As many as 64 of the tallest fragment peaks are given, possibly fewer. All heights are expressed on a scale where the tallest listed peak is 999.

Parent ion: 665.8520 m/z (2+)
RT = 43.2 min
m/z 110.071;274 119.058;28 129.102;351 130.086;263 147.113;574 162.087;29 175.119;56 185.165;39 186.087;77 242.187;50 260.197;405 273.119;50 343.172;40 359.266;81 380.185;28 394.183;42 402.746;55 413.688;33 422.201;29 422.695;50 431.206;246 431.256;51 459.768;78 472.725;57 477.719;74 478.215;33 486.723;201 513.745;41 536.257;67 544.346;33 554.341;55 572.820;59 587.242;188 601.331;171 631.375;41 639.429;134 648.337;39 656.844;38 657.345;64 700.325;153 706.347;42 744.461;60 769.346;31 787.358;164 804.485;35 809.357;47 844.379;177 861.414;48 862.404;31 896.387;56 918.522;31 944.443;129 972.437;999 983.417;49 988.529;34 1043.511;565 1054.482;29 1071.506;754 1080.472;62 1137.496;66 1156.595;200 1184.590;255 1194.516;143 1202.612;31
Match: GEREDLSGQVIK - secure
Chemical formula: C55H95N17O21
Precursor mass error: +0.5 ppm
Intensity explained: 76%
Backbone bonds with an ion: 9 of 11
From protein: Molybdenum cofactor biosynthesis protein (GQ588_12055, A0A857DLJ8)
Residues: 16-27
Observed mass: 1329.689 Da
Order not shown by the fragments: G1-E2, E4-D5
Marked peaks: y1 147.113; y2 260.197; y3 359.266; y5 544.346; y6 631.375; y7 744.461; y9 988.529; y10++ 572.820; b3 343.172; b5 587.242; b6 700.325; b7 787.358; b7++ 394.183; b8 844.379; b8++ 422.695; b9 972.437; b9++ 486.723; b10 1071.506; b10++ 536.257; b11 1184.590; y1-H2O 129.102; y1-NH3 130.086; y2-H2O 242.187; b7-H2O 769.346; b8-H2O++ 413.688; b9-H2O++ 477.719; b9-NH3++ 478.215; b10-NH3 1054.482; a9 944.443; a10 1043.511; a11 1156.595; p-H2O++ 656.844; p-NH3++ 657.345; int GQ 186.087; int SGQ 273.119

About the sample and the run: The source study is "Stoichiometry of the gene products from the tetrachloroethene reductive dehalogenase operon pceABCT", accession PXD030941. The specimen is from Dehalobacter restrictus. Proteins were subjected to digestion with trypsin. Instrument: Orbitrap Exploris 480; fragmentation: HCD.